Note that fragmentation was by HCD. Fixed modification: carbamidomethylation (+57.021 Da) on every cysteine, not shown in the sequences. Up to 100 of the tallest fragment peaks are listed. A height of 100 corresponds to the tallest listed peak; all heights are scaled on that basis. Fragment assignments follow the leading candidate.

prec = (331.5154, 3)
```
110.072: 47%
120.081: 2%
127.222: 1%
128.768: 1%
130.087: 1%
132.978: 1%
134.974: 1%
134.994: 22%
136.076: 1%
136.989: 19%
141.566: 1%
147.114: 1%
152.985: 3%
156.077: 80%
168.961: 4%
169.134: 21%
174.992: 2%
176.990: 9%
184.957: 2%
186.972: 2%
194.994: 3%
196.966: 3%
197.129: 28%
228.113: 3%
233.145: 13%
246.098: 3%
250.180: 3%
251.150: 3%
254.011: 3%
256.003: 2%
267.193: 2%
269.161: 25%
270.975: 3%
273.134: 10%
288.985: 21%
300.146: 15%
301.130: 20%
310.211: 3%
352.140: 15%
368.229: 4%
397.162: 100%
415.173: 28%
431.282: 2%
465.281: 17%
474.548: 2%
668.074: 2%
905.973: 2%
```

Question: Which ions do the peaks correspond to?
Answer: 156.077 -> y1 +H, 269.161 -> y2 +I, 368.229 -> y3 +V, 465.281 -> y4 +P, 233.145 -> y4++, 301.130 -> b2 +HY, 415.173 -> b3 +N, 251.150 -> y2-H2O, 397.162 -> b3-H2O, 273.134 -> a2, 169.134 -> int(PV-CO), 197.129 -> int(PV), 310.211 -> int(IPV), 110.072 -> immonium H, 136.076 -> immonium Y

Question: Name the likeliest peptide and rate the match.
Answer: HYNIPVIH
Assignment confidence: confident

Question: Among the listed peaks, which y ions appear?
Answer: y1, y2, y3 and y4.